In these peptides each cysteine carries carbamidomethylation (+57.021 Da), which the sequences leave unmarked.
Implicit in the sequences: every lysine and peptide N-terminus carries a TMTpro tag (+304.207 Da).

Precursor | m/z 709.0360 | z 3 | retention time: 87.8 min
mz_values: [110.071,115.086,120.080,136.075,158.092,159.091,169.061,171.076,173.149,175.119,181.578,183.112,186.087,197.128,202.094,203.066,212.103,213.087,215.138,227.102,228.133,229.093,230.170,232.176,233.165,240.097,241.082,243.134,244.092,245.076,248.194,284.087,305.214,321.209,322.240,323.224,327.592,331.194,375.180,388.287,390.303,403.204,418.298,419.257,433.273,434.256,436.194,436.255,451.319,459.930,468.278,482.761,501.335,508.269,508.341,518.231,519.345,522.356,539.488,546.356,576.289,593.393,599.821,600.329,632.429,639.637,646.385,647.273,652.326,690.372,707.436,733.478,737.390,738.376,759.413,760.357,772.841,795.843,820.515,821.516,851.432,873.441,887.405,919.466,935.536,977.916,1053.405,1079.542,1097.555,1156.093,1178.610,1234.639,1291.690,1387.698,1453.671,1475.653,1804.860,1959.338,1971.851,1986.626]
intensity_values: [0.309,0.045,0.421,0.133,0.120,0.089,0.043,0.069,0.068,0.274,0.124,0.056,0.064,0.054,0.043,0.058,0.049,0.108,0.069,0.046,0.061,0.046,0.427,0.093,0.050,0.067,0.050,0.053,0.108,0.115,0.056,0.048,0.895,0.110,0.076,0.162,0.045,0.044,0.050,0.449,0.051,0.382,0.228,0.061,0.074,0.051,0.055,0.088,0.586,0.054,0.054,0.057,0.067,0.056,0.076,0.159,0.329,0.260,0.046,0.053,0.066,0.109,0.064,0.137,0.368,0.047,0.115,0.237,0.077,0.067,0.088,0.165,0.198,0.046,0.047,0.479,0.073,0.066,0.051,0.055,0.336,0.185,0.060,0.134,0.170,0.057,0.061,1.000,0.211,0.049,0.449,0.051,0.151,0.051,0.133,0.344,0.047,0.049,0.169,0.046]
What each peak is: 305.214: cleaved tag; 760.357: y7; 403.204: y4; 632.429: b3; 1475.653: y14-H2O; 519.345: b2; 175.119: y1; 647.273: y6; 418.298: b1; 873.441: y8; 935.536: b6; 733.478: b4; 518.231: y5; 158.092: y1-NH3; 501.335: b2-H2O; 1234.639: b9-H2O; 390.303: a1; 820.515: b5; 229.093: int GNG
Sequence: LTLTSDESTLIEDGNGR
Match confidence: firm, 99%
Close rivals: none
PTMs: only the fixed ones; Elemental formula: C82[13C]7H150N22[15N]2O35; Precursor mass error: -0.4 ppm; Explained intensity: 32%; Backbone bonds with an ion: 12 of 16; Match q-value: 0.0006; Species: Mus musculus; Observed mass: 2124.086 Da; Order taken from the database: E7-T9, G14-G16

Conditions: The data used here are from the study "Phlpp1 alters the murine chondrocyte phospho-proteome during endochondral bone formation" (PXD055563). Sampled organism(s): Mus musculus. The sample: material: chondrocytes; extract: total protein (unenriched); fraction: 09. The protease used was trypsin. Instrument of acquisition: Orbitrap Fusion Lumos.